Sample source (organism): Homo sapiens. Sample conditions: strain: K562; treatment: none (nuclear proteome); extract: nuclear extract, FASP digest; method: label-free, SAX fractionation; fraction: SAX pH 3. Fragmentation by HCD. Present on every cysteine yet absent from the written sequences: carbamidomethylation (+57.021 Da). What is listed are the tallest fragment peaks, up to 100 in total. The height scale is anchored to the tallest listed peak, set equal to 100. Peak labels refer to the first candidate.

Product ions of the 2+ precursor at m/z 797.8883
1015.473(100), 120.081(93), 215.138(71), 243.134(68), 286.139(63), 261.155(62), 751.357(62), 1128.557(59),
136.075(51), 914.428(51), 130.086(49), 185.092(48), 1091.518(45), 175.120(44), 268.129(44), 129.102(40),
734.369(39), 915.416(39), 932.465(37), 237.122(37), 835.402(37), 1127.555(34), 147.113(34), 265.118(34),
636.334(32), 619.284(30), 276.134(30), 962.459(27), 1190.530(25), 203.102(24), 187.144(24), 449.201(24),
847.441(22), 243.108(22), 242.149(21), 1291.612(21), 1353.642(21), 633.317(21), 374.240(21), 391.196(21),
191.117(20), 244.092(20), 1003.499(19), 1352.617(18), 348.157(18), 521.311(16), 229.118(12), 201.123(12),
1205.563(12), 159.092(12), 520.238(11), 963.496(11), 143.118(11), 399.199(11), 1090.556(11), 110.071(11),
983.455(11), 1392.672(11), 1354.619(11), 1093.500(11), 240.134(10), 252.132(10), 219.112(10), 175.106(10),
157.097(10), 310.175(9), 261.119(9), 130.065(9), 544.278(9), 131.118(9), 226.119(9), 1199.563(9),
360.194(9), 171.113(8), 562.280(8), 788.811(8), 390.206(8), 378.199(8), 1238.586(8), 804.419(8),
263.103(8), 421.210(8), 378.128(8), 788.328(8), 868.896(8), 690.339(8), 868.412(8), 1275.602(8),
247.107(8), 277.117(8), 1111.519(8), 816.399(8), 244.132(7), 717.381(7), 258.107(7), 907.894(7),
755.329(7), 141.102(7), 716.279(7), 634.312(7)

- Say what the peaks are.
  120.081	imm(F)
129.102	y(1)-H2O
130.086	y(1)-NH3
136.075	imm(Y)
147.113	y(1)
175.106	a(2)
185.092	b(2)-H2O
203.102	b(2)
244.132	y(2)-NH3
261.155	y(2)
286.139	b(3)-H2O
360.194	int(TYL-H2O)
374.240	y(3)
378.128	int(N[Deamidated]DF)
378.199	int(TYL)
449.201	b(4)-H2O
521.311	y(4)
636.334	y(5)
751.357	y(6)
914.428	y(7)
1015.473	y(8)
1128.557	y(9)
1291.612	y(10)
1392.672	y(11)

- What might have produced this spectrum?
  TTTYLTYN[Deamidated]DFINK
Conf.: 0.99
Other contenders: n/a

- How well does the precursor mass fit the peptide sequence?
  That is an error of +3.6 ppm, since the calculated m/z is 797.8854.

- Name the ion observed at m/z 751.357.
  m/z 751.357 corresponds to y(6), i.e. the last 6 residues (NDFINK), charge 1+.